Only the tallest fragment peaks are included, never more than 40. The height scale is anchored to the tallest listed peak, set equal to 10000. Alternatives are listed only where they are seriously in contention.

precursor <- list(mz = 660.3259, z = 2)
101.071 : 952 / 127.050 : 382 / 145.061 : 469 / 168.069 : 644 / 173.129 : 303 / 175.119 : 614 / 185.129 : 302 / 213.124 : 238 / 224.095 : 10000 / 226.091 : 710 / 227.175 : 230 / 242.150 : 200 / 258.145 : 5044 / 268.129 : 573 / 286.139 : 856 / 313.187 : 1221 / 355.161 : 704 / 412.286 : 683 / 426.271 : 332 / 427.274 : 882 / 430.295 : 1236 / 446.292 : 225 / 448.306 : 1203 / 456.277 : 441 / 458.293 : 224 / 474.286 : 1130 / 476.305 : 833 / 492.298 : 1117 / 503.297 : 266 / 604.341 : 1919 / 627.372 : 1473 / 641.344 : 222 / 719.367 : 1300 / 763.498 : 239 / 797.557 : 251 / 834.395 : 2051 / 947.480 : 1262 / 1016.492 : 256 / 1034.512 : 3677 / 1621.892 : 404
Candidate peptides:
1. [Carbamidomethyl]-DLSIDDTSQIR: 0.55
2. D[Carbamidomethyl]LSIDDTSQIR: 0.10
The peaks do not settle the modification site.
Ions assigned (top candidate): 175.119 is y(1) | 503.297 is y(4) | 604.341 is y(5) | 719.367 is y(6) | 834.395 is y(7) | 947.480 is y(8) | 1034.512 is y(9) | 286.139 is b(2) | 1016.492 is y(9)-H2O | 268.129 is b(2)-H2O | 355.161 is b(3)-H2O | 145.061 is a(1) | 258.145 is a(2) | 242.150 is internal-QI | 101.071 is imm(Q)

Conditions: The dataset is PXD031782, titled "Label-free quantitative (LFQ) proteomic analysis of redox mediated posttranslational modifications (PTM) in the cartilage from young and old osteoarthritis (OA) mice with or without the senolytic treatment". The analysed material came from Mus musculus. The study asks whether intra-articular senolytic treatment (UBX0101, a p53/MDM2 interaction inhibitor) changes oxidative post-translational modifications (advanced glycation and lipoxidation end products) and protein abundance in knee joint cartilage of young and aged mice with surgically induced osteoarthritis. Young (10 week) and aged (19 month) male mice received anterior cruciate ligament transection and then vehicle or UBX0101 injections, and cartilage proteins were analysed by label-free proteomics. Sample conditions: strain: C57BL/6; material: knee joint cartilage; health: osteoarthritis (anterior cruciate ligament transection). Peptides were generated by digestion with trypsin. Instrument = Q Exactive HF.